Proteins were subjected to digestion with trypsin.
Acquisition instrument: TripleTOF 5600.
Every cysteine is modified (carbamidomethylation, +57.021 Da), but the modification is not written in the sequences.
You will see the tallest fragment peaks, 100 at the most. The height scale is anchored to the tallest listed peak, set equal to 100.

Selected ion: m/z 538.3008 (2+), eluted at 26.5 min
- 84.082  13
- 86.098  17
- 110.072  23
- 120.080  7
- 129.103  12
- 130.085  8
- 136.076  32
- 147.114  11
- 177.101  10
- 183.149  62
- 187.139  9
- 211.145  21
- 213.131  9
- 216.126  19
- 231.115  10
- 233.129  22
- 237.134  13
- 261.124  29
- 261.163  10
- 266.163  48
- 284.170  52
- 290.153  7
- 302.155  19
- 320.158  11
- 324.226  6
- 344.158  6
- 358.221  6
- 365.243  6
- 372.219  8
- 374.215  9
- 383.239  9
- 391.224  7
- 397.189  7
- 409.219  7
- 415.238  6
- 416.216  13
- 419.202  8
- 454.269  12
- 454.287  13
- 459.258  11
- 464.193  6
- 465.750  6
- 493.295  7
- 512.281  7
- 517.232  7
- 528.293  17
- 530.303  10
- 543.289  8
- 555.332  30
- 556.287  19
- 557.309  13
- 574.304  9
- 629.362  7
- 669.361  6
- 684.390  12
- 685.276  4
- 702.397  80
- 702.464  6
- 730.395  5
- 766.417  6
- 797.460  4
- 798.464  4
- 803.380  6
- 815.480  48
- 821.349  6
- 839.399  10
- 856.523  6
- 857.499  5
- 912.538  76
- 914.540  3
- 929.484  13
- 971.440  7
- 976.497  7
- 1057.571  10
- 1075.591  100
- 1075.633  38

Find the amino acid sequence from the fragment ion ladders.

From precursor m/z 538.3008 and charge 2+, the neutral mass comes to 1074.587 Da.

y-ion series, C-terminus onward, starting at 19.018 (water plus a proton):
y1 147.114: +128.096 = K
y2 284.170: +137.056 = H
y3 383.239: +99.069 = V
y4 454.269: +71.030 = A
y5 555.332: +101.063 = T
y6 702.397: +147.065 = F
y7 815.480: +113.083 = L/I
y8 912.538: +97.058 = P
MH+ minus the last y ion: 163.06 = Y

b-ion ladder, read starting at the N-terminus, from a single proton (1.007):
b2 261.124: +260.117 = a gap (could be L/I + M(+15.99), or P + Y, in either order)
b 929.484: +668.360 = a gap, not read here
Gap from the last b ion to MH+ - H2O: 128.10 = K

The peptide YPIFTAVHK is the match, with a theoretical mass of 1074.586 Da. Caveat: nothing in these steps tells L from I.

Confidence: confident, 99%
Fragment matches:
- y1, 147.11
- y2, 284.17
- y3, 383.24
- y4, 454.27
- y5, 555.33
- y6, 702.40
- y7, 815.48
- y8, 912.54
- b2, 261.12
- b8, 929.48
- y1-H2O, 129.10
- y1-NH3, 130.09
- y2-H2O, 266.16
- y6-H2O, 684.39
- y7-H2O, 797.46
- y7-NH3, 798.46
- a2, 233.13
- precursor, 1075.59
- int PI-CO, 183.15
- int PI, 211.15
- int VH, 237.13
- int IF, 261.16
- int TAVH, 409.22
- int PIFTA, 530.30
- imm K-NH3, 84.08
- imm L/I, 86.10
- imm H, 110.07
- imm F, 120.08
- imm Y, 136.08